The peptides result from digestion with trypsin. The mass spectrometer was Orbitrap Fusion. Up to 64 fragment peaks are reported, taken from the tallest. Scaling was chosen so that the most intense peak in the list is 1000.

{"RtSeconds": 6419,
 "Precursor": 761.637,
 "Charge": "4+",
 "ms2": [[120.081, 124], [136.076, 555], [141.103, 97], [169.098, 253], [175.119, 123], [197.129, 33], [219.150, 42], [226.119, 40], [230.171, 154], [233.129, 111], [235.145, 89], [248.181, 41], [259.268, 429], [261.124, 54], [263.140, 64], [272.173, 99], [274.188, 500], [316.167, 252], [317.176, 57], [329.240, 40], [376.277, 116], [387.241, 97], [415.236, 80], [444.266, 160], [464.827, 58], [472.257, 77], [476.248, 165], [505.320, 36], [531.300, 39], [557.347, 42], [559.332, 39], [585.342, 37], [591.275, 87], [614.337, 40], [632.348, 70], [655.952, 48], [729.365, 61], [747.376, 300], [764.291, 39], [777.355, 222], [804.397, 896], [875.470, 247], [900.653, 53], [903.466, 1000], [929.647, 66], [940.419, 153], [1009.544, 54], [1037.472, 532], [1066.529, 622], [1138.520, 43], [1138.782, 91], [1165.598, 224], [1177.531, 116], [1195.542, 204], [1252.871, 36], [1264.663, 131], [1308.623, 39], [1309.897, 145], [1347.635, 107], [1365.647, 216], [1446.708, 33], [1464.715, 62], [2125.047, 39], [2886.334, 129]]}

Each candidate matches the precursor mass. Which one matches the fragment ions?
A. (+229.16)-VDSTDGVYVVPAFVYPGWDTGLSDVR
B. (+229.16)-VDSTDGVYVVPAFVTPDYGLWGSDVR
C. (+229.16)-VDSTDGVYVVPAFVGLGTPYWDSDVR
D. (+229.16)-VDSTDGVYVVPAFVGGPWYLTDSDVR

C.

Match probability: 99%
Labelled peaks:
  120.081 immonium F
  136.076 immonium Y
  141.103 int PA-28
  169.098 int PA
  175.119 y(1)
  197.129 int VP
  230.171 tag ion
  233.129 int PY-28
  235.145 int VY-28
  261.124 int PY
  263.140 int VY
  274.188 y(2)
  316.167 int PAF
  329.240 b(1)
  415.236 int VPAF
  444.266 b(2)
  472.257 int PAFVG
  476.248 y(4)
  531.300 b(3)
  585.342 int PAFVGL
  591.275 y(5)
  614.337 b(4)-18
  632.348 b(4)
  729.365 b(5)-18
  747.376 b(5)
  764.291 int PYWDSD
  777.355 y(6)
  804.397 b(6)
  875.470 a(7)
  903.466 b(7)
  940.419 y(7)
  1037.472 y(8)
  1066.529 b(8)
  1138.520 y(9)
  1165.598 b(9)
  1177.531 y(10)-18
  1195.542 y(10)
  1264.663 b(10)
  1308.623 y(11)
  1347.635 y(12)-18
  1365.647 y(12)
  1446.708 y(13)-18
  1464.715 y(13)